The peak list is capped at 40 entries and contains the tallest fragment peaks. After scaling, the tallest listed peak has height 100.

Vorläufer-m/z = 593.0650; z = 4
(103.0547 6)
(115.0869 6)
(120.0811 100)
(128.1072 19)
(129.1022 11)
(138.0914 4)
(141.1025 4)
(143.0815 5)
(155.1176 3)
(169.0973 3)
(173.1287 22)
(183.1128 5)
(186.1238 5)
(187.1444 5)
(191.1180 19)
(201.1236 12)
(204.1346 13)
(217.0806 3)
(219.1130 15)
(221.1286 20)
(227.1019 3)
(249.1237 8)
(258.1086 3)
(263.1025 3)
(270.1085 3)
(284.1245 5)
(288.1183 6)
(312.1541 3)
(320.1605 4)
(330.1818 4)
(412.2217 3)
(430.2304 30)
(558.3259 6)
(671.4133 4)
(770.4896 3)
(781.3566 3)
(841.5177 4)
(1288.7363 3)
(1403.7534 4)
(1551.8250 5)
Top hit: VTFAADTLFDFDK(+57.02)AVLKPEGK
Certainty: very low, 25%
Not ruled out: VTFAADTLFDFD(+57.02)KAVLKPEGK [very low, 10%]
The doubt is over which residue is modified.
Observed mass: 2368.231 Da
Fragment matches for the leading candidate: 115.0869 is int. AA-CO, 120.0811 is Imm-F, 129.1022 is y1-H2O, 143.0815 is int. AA, 173.1287 is a2, 183.1128 is b2-H2O, 186.1238 is y2-H2O, 191.1180 is int. FA-CO, 201.1236 is b2, 204.1346 is y2, 217.0806 is int. DT, 219.1130 is int. FA, 221.1286 is int. TF-CO, 227.1019 is int. PE, 249.1237 is int. TF, 258.1086 is int. AAD, 263.1025 is int. FD, 270.1085 is int. ADT-H2O, 284.1245 is int. PEG, 288.1183 is int. ADT, 320.1605 is int. TFA, 330.1818 is b3-H2O, 412.2217 is y4-H2O, 430.2304 is y4, 558.3259 is y5, 671.4133 is y6, 841.5177 is y8, 1288.7363 is y11, 1403.7534 is y12

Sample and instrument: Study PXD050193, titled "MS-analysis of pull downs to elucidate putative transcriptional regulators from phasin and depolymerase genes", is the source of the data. The sample analysed here came from Cupriavidus necator H16. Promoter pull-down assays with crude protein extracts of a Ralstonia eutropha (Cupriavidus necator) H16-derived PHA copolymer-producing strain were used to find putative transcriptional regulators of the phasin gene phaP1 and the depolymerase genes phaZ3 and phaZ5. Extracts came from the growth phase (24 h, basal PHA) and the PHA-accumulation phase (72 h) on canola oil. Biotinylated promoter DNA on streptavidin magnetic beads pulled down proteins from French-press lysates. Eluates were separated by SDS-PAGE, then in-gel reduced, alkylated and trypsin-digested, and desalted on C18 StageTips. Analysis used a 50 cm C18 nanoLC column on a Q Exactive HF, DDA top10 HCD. The sample: strain: Re2058/pCB113 (derived from H16); material: promoter pull-down eluate from crude protein extract; medium: mineral salts medium with canola oil and urea; treatment: promoter DNA pull-down. The digesting enzyme was trypsin. Data acquired on Q Exactive HF. The software merged each recognised isotope cluster into one peak at charge 1.